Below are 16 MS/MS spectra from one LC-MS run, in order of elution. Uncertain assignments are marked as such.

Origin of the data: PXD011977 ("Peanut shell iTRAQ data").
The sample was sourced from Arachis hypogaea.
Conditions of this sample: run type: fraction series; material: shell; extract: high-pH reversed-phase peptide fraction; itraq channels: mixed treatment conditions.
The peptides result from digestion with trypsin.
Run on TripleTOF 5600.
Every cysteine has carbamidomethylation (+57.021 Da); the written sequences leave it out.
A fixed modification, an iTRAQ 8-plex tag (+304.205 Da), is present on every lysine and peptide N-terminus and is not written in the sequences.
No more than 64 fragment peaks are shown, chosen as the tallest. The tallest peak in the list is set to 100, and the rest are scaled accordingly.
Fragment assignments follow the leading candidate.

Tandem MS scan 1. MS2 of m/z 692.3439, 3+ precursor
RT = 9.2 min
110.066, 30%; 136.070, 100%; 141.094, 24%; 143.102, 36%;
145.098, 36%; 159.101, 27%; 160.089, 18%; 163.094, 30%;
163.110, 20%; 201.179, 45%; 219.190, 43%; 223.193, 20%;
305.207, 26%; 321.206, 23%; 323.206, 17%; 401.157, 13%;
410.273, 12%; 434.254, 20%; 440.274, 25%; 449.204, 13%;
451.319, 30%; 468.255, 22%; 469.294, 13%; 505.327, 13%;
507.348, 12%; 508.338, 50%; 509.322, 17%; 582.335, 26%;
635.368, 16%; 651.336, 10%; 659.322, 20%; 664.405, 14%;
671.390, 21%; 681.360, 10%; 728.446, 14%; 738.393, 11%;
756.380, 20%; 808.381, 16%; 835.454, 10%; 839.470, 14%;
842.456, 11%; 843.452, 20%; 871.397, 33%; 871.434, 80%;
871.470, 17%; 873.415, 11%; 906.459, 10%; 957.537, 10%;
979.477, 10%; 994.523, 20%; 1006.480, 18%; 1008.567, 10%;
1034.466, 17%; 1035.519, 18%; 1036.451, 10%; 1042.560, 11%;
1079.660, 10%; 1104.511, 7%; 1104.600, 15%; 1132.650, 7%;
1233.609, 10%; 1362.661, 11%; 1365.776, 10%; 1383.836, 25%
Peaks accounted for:
- 440.274: a1
- 451.319: y1
- 508.338: y2
- 651.336: b4-H2O
- 671.390: y3
- 756.380: b5
- 842.456: y5
- 871.397: b6
- 1034.466: b7
Top hit: YGGSSDYAQNGYGK 0.90
Calculated monoisotopic mass: 2074.0217 Da; Mass error: -5.7 ppm; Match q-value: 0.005

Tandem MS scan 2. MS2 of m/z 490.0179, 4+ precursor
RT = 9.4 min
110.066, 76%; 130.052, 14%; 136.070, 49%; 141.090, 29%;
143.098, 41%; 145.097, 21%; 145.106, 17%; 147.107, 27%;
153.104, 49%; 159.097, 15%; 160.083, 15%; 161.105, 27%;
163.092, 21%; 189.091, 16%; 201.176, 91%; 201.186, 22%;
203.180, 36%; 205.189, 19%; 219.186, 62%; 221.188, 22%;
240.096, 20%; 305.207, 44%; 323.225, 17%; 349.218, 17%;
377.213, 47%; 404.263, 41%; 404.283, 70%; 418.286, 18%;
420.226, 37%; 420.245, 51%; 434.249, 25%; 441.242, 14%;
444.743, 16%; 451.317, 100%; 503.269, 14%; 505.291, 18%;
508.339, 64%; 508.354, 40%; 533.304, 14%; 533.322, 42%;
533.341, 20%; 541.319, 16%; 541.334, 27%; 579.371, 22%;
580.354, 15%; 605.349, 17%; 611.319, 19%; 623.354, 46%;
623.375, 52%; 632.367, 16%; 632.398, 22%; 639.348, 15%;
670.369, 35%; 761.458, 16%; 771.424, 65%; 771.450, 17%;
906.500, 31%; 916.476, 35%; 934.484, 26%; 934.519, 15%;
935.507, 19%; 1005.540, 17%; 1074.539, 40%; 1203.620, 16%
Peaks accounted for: none
Top hit: no reliable match

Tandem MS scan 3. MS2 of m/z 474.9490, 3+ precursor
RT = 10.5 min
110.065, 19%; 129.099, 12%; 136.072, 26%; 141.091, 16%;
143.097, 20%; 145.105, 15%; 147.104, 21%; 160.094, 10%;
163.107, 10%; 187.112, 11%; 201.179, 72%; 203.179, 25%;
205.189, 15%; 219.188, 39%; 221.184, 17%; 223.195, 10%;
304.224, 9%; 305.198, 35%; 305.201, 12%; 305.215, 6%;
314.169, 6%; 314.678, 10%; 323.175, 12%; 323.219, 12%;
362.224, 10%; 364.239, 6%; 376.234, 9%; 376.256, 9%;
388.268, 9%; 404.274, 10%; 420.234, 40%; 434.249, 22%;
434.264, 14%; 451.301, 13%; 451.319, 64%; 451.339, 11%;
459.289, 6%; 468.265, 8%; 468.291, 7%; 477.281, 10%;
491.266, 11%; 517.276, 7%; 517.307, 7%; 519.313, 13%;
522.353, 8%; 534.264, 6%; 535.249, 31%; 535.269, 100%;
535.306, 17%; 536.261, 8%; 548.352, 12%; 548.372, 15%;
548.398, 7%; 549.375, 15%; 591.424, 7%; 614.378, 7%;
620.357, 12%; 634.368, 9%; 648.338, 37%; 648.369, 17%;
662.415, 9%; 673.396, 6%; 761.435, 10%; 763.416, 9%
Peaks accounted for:
- 305.215: whole tag
- 451.319: y1
- 535.269: b2
- 548.372: y2
- 620.357: a3
- 662.415: y3
- 761.435: b4
Top hit: DDIINPK 0.95
Calculated monoisotopic mass: 1421.8340 Da; Mass error: -6.2 ppm; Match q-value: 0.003

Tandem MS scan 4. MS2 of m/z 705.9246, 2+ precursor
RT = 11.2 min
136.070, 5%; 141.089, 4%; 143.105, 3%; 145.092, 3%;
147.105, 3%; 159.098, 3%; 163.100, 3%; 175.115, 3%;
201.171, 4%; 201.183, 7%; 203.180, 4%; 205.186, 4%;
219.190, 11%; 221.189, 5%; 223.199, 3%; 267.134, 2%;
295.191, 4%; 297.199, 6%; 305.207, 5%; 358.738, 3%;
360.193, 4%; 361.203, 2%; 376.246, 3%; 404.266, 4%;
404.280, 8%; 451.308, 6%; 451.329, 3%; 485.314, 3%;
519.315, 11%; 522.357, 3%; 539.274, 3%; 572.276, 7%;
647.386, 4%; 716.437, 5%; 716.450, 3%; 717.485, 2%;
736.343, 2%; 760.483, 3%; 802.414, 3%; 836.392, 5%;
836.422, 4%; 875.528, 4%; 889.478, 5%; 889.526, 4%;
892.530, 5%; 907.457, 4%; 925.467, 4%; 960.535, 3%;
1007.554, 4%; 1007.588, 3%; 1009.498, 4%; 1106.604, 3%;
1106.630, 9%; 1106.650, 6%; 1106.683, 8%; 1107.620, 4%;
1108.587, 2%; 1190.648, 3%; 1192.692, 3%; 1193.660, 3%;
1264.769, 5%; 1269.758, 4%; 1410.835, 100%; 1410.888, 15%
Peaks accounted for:
- 404.280: b1
- 519.315: b2
- 522.357: y2
- 875.528: y5-NH3
- 889.478: b5
- 892.530: y5
- 960.535: b6
- 1007.554: y6
- 1410.835: prec
Top hit: VDQLEAK 0.35

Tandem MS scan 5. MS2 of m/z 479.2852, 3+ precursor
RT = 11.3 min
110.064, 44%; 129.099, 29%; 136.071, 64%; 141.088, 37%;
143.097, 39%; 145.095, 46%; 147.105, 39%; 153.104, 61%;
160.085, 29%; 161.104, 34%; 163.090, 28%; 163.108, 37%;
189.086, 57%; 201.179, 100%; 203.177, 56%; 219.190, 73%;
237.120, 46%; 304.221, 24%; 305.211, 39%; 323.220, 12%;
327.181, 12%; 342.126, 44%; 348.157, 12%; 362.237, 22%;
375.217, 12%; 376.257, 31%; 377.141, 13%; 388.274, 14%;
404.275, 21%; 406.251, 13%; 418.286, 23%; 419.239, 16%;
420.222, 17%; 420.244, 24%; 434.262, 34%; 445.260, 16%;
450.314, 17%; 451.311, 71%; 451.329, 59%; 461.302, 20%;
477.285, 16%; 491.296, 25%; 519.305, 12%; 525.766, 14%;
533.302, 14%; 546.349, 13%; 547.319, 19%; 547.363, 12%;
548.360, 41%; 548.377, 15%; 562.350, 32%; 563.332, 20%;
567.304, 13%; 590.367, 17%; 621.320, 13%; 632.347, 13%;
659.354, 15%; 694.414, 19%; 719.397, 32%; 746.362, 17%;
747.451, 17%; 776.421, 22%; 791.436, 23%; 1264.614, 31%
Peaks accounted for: none
Top hit: no confident match

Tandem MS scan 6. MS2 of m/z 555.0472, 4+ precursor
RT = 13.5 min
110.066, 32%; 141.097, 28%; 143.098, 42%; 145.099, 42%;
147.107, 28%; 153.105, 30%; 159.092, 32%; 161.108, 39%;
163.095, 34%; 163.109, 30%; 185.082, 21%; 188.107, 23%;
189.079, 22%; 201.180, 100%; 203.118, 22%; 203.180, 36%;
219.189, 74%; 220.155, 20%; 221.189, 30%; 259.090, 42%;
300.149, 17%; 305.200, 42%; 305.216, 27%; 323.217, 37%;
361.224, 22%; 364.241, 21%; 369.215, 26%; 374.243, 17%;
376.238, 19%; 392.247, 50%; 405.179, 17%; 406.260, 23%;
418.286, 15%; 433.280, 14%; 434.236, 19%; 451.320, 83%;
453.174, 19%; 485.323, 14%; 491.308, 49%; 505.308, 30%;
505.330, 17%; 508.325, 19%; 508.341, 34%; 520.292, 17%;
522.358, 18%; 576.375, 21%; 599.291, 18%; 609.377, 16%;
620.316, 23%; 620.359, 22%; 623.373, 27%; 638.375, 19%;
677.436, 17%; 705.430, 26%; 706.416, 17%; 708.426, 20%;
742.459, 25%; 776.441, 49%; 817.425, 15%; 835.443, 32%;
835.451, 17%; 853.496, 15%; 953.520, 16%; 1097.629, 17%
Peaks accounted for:
- 305.216: whole tag
- 392.247: b1
- 451.320: y1
- 491.308: b2
- 620.359: b3-H2O
- 638.375: b3
- 708.426: y4
Top hit: SVFGQEETQQAAADK 0.40

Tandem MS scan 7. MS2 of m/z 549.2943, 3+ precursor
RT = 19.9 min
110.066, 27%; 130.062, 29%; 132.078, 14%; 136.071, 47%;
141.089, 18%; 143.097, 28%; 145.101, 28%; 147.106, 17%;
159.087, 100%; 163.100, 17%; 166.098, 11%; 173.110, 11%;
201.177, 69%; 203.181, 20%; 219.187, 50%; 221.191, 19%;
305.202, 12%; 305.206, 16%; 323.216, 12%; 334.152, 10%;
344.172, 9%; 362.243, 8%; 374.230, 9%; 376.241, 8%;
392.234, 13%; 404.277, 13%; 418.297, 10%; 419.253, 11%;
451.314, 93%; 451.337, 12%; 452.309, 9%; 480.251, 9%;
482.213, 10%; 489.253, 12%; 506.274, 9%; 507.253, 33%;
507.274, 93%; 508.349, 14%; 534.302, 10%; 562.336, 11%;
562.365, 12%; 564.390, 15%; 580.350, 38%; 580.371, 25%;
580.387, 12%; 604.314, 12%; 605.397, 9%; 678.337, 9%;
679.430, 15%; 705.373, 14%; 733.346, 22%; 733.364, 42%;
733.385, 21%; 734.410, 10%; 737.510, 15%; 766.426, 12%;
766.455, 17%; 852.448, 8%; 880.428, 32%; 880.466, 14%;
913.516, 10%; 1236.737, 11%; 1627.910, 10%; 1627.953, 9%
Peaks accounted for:
- 451.314: y1
- 489.253: b2-H2O
- 507.274: b2
- 580.371: y2
- 604.314: b3
- 705.373: a4
- 733.364: b4
- 766.455: y3
- 880.428: b5
- 913.516: y4
Top hit: SDPEFWEK 0.90
Calculated monoisotopic mass: 1644.8609 Da; Mass error: +0.1 ppm; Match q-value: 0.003

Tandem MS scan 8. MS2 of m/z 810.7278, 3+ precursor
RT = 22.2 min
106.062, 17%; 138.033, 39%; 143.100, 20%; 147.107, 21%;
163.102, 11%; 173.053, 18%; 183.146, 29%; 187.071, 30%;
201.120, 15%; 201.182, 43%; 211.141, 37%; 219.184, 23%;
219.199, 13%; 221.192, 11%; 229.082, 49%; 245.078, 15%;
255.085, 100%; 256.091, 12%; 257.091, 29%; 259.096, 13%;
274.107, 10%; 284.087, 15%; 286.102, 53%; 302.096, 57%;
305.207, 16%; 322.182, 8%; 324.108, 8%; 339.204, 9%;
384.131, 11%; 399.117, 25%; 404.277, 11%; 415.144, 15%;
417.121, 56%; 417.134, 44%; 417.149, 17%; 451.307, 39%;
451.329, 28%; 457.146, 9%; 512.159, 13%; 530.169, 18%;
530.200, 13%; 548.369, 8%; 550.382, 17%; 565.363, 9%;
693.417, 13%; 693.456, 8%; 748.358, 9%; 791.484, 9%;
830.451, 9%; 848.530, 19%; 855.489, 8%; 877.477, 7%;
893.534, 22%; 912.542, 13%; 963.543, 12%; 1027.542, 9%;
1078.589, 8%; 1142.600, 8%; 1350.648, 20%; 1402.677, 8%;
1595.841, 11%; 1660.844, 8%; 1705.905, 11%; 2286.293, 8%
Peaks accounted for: none
Top hit: not identified

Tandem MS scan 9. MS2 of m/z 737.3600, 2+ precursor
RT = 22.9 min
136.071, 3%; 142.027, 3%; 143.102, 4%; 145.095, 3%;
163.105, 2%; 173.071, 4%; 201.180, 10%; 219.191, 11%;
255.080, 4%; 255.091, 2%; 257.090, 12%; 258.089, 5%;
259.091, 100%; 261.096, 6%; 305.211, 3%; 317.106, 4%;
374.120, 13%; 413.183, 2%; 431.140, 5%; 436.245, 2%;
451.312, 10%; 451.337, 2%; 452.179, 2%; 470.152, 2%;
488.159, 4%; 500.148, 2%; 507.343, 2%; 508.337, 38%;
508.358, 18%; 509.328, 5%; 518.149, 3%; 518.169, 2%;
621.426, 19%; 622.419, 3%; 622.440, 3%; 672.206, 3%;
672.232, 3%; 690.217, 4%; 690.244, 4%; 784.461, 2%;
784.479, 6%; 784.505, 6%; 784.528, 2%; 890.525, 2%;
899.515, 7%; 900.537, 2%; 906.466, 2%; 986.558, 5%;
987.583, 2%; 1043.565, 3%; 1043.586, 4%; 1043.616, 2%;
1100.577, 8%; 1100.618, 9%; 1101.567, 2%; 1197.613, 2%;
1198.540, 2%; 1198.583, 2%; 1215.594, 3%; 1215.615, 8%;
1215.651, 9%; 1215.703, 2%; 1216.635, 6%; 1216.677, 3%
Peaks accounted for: none
Top hit: unidentified

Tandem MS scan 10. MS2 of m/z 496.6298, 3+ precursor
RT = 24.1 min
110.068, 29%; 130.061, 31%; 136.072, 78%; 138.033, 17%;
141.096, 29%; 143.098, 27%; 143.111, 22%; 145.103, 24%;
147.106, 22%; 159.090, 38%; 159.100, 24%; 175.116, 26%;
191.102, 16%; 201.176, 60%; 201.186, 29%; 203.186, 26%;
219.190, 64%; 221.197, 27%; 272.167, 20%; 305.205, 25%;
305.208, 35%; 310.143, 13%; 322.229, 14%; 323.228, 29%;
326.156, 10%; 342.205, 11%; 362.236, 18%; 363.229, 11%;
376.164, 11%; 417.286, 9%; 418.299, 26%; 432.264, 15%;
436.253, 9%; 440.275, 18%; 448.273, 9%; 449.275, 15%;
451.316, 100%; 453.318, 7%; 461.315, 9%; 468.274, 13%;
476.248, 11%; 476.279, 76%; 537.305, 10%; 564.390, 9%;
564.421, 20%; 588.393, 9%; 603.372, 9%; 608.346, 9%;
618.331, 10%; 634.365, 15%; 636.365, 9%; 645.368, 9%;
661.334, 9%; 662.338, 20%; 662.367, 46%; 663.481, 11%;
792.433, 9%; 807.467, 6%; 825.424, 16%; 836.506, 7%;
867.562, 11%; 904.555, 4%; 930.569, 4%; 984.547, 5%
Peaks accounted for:
- 159.090: immonium W
- 362.236: b1
- 451.316: y1
- 476.279: b2
- 634.365: a3
- 662.367: b3
- 663.481: y3
- 825.424: b4
Top hit: GNWYVLK 0.55

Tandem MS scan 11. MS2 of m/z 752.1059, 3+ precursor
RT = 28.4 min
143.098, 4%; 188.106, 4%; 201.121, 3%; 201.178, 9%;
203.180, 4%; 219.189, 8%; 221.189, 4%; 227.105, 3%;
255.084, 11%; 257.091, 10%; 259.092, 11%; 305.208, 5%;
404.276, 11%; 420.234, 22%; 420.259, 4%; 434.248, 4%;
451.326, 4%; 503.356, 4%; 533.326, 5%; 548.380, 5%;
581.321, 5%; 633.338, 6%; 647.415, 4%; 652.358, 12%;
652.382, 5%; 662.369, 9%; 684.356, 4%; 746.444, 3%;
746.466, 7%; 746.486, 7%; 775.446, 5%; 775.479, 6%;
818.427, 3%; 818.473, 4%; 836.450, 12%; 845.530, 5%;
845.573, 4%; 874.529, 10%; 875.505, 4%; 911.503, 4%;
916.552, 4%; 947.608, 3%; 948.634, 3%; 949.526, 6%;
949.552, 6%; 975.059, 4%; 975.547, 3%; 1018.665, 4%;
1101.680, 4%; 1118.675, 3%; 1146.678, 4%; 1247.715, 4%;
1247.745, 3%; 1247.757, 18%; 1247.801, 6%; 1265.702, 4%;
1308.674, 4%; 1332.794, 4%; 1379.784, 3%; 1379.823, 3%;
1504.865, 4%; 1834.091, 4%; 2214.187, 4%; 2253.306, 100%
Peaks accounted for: none
Top hit: unknown

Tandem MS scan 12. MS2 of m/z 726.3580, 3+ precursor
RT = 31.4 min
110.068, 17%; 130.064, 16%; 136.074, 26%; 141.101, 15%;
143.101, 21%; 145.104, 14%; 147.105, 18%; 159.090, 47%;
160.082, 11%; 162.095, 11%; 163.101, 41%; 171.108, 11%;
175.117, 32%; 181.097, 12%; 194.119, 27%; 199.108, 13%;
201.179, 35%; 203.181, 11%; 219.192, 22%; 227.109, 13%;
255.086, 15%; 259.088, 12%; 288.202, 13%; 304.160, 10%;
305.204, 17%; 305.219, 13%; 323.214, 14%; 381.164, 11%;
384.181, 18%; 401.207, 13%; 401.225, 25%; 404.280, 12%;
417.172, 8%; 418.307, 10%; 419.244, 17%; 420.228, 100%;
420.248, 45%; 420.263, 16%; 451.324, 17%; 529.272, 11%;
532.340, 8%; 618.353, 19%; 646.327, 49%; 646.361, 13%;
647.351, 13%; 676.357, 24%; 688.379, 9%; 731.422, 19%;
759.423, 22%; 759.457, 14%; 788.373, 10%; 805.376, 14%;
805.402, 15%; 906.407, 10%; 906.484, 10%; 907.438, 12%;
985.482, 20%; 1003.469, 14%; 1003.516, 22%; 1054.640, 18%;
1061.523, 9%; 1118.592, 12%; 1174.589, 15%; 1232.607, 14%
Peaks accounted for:
- 159.090: immonium W
- 175.117: y1
- 304.160: y2
- 384.181: y3-NH3
- 401.207: y3
- 420.228: b1
- 529.272: y4
- 646.327: b3
- 731.422: a4
- 759.423: b4
- 788.373: y6-NH3
- 805.376: y6
- 906.407: y7
- 985.482: y8-H2O
- 1003.469: y8
- 1174.589: b7
Top hit: DPEIWDNPTEFQPER 0.95
Calculated monoisotopic mass: 2176.0380 Da; Mass error: +6.5 ppm; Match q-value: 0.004

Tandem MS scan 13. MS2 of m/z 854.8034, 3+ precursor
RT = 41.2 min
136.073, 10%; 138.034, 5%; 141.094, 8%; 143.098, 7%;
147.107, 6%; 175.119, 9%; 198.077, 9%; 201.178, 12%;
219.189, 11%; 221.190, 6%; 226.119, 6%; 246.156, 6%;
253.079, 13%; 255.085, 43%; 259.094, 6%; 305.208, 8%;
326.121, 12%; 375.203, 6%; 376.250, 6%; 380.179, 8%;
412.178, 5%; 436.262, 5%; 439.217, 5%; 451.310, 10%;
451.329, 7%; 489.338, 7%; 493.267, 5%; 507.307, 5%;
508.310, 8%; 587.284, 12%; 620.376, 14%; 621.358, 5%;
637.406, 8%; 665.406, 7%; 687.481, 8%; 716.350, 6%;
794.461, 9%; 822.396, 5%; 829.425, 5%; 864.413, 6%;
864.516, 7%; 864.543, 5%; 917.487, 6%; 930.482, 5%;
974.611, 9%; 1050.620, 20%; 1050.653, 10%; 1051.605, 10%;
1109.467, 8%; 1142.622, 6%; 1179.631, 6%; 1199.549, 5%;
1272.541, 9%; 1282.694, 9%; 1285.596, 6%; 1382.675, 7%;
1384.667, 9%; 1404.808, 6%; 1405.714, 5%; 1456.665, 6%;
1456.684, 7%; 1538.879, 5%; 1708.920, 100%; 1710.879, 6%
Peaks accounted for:
- 376.250: b1
- 451.310: y1
- 489.338: b2
- 864.516: b5
- 1050.620: y7
- 1142.622: b7
- 1282.694: b9-H2O
Top hit: AIFLDYDGTLVPQSSISK 0.45

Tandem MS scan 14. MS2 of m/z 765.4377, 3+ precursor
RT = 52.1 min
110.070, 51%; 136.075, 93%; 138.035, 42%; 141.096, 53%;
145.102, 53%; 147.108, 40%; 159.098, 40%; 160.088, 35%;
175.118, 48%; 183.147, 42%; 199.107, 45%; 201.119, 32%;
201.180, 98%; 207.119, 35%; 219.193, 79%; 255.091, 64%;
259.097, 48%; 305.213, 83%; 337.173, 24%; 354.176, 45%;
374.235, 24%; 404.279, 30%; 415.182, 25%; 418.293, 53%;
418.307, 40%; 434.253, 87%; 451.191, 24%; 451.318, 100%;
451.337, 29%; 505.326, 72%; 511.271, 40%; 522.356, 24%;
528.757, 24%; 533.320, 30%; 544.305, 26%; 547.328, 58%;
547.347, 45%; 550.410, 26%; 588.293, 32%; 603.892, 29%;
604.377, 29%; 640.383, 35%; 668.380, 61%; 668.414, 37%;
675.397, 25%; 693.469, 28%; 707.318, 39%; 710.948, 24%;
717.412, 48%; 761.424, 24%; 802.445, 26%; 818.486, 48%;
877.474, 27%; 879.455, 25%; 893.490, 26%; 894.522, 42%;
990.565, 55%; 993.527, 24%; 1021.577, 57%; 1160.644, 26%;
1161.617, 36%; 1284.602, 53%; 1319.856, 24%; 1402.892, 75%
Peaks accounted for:
- 136.075: immonium Y
- 175.118: y1
- 305.213: whole tag
- 418.293: b1
- 505.326: b2
- 640.383: a3
- 668.380: b3
- 717.412: y6
- 893.490: b5
- 1021.577: b6
- 1160.644: y11
Top hit: ISYPQQIAVTATGVIWSR 0.65

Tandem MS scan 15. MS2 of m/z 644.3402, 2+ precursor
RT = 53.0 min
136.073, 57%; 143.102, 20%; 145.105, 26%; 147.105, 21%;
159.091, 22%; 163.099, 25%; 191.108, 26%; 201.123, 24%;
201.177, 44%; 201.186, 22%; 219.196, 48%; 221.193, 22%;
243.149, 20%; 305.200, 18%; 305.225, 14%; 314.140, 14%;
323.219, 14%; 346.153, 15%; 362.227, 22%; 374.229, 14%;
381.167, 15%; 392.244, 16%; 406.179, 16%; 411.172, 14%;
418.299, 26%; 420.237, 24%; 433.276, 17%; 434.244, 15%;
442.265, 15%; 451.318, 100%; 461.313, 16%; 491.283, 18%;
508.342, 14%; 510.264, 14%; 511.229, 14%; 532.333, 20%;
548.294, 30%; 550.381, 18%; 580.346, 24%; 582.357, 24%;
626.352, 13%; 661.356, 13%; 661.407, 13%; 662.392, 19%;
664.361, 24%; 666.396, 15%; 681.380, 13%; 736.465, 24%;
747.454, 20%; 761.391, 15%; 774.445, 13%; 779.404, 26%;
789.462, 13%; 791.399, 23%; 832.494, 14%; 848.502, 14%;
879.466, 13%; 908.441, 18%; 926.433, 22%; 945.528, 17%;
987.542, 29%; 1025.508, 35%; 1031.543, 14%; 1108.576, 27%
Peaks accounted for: none
Top hit: no confident match

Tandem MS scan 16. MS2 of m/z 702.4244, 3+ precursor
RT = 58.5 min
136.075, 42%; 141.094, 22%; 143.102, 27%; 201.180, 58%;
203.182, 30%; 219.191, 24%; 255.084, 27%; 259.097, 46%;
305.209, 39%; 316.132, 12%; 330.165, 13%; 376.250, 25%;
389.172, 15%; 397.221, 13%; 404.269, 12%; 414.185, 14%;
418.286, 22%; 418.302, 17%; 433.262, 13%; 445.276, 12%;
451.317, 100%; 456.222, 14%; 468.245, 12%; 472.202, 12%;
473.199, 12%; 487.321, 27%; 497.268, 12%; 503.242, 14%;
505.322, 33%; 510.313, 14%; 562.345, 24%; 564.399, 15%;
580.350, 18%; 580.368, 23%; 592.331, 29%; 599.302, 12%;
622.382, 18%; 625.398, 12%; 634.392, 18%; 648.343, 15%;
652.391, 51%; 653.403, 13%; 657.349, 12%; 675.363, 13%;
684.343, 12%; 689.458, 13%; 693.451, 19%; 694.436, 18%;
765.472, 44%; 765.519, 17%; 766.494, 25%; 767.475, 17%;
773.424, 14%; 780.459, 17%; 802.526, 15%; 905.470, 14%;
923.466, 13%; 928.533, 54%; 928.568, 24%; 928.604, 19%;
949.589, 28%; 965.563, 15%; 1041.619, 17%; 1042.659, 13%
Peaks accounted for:
- 136.075: immonium Y
- 305.209: whole tag
- 418.302: b1
- 451.317: y1
- 487.321: b2-H2O
- 505.322: b2
- 562.345: y2-H2O
- 580.350: y8-H2O++
- 580.368: y2
- 634.392: b3-H2O
- 652.391: b3
- 693.451: y3
- 765.472: b4
- 928.533: b5
- 965.563: y6
- 1041.619: b6
Top hit: LSFLYLVTGNLEK 0.98
Calculated monoisotopic mass: 2104.2394 Da; Mass error: +5.7 ppm; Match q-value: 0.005